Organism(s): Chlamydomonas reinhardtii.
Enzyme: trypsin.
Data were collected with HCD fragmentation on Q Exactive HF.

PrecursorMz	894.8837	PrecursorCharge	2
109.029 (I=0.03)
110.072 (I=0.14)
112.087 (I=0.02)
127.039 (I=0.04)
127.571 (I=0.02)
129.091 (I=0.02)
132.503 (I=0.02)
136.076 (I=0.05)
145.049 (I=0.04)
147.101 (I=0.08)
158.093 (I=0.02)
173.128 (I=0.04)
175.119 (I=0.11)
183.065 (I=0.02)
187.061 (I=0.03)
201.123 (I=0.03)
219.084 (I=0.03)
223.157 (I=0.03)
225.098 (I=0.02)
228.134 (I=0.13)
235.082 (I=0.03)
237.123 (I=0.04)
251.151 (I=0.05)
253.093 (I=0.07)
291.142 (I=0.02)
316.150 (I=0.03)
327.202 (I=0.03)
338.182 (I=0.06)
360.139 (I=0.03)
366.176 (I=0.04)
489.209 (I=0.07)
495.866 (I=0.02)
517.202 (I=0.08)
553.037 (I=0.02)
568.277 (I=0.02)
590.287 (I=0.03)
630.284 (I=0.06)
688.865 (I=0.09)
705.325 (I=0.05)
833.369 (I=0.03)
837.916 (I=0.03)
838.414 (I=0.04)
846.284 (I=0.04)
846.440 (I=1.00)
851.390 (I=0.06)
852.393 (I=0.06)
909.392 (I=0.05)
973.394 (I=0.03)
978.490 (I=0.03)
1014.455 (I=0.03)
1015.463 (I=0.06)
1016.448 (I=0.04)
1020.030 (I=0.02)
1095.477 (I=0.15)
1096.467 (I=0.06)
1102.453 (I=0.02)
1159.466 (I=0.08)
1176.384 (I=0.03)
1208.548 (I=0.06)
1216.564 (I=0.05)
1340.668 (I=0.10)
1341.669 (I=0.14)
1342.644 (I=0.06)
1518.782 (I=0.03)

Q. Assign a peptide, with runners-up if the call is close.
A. TYDHLWEEM[Oxidation]TEYR
Conf.: 0.99
Alternatives: none found

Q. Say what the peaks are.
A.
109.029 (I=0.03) unassigned
110.072 (I=0.14) imm(H)
112.087 (I=0.02) imm(R-NH3)
127.039 (I=0.04) unassigned
127.571 (I=0.02) unassigned
129.091 (I=0.02) unassigned
132.503 (I=0.02) unassigned
136.076 (I=0.05) imm(Y)
145.049 (I=0.04) unassigned
147.101 (I=0.08) unassigned
158.093 (I=0.02) y1-NH3
173.128 (I=0.04) unassigned
175.119 (I=0.11) y1
183.065 (I=0.02) unassigned
187.061 (I=0.03) unassigned
201.123 (I=0.03) unassigned
219.084 (I=0.03) unassigned
223.157 (I=0.03) unassigned
225.098 (I=0.02) unassigned
228.134 (I=0.13) unassigned
235.082 (I=0.03) unassigned
237.123 (I=0.04) a2
251.151 (I=0.05) unassigned
253.093 (I=0.07) unassigned
291.142 (I=0.02) unassigned
316.150 (I=0.03) unassigned
327.202 (I=0.03) unassigned
338.182 (I=0.06) y2
360.139 (I=0.03) unassigned
366.176 (I=0.04) unassigned
489.209 (I=0.07) a4
495.866 (I=0.02) unassigned
517.202 (I=0.08) b4
553.037 (I=0.02) unassigned
568.277 (I=0.02) y4
590.287 (I=0.03) unassigned
630.284 (I=0.06) b5
688.865 (I=0.09) unassigned
705.325 (I=0.05) y10(2+)
833.369 (I=0.03) unassigned
837.916 (I=0.03) unassigned
838.414 (I=0.04) unassigned
846.284 (I=0.04) unassigned
846.440 (I=1.00) unassigned
851.390 (I=0.06) unassigned
852.393 (I=0.06) unassigned
909.392 (I=0.05) y7-CH4SO
973.394 (I=0.03) y7
978.490 (I=0.03) unassigned
1014.455 (I=0.03) unassigned
1015.463 (I=0.06) unassigned
1016.448 (I=0.04) unassigned
1020.030 (I=0.02) unassigned
1095.477 (I=0.15) y8-CH4SO
1096.467 (I=0.06) unassigned
1102.453 (I=0.02) unassigned
1159.466 (I=0.08) y8
1176.384 (I=0.03) unassigned
1208.548 (I=0.06) unassigned
1216.564 (I=0.05) unassigned
1340.668 (I=0.10) unassigned
1341.669 (I=0.14) unassigned
1342.644 (I=0.06) unassigned
1518.782 (I=0.03) unassigned